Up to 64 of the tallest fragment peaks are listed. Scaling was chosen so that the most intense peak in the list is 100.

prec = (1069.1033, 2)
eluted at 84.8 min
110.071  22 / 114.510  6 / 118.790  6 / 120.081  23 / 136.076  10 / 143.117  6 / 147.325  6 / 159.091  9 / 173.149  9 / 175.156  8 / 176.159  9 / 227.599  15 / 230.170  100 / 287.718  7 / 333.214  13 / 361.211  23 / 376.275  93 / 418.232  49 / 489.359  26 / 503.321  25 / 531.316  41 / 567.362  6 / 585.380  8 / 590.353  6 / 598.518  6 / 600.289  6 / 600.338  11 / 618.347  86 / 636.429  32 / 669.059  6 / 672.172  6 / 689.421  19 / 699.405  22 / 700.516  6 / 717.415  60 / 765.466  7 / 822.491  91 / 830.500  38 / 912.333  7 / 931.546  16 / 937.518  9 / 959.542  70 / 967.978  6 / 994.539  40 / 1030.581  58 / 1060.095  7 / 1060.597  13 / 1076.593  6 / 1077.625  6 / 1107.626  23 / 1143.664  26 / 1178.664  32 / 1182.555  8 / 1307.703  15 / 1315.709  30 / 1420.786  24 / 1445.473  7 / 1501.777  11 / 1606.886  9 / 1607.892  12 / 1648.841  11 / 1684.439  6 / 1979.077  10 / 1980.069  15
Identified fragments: y1 = 376.275, y2 = 489.359, y3 = 636.429, y4 = 765.466, y5 = 822.491, y6 = 937.518, y7 = 994.539, y8 = 1107.626, y9 = 1178.664, y10 = 1307.703, y11 = 1420.786, y13 = 1606.886, b1 = 361.211, b2 = 418.232, b3 = 531.316, b4 = 618.347, b5 = 717.415, b6 = 830.500, b7 = 959.542, b8 = 1030.581, b9 = 1143.664, b11 = 1315.709, b13 = 1501.777, b14 = 1648.841, b4-H2O = 600.338, b5-H2O = 699.405, a1 = 333.214, a3 = 503.321, a4 = 590.353, a5 = 689.421, a7 = 931.546, parent-H2O++ = 1060.095, parent-NH3++ = 1060.597, immonium F = 120.081, intact tag = 230.170, y13 13C = 1607.892
Top candidate: (tmt)-MGISVLEALGDGEFIK(tmt), 0.99
Modified residues: a TMT 6/10/11-plex tag on the N-terminus and a TMT 6/10/11-plex tag on K16
Chemical formula: C91[13C]8H163N19[15N]2O28S
Share of listed intensity explained: 84%
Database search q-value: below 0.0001
Protein's organism: Mus musculus
Neutral mass: 2136.192 Da
Order not shown by the fragments: none

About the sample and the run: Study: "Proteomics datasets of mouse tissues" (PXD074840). Sample origin: Mus musculus. Sample conditions: strain: C57BL/6N; sex: male and female mixed in TMT set. Digestion protease: trypsin. Fragmentation was carried out by HCD, with Orbitrap Exploris 240 as the instrument.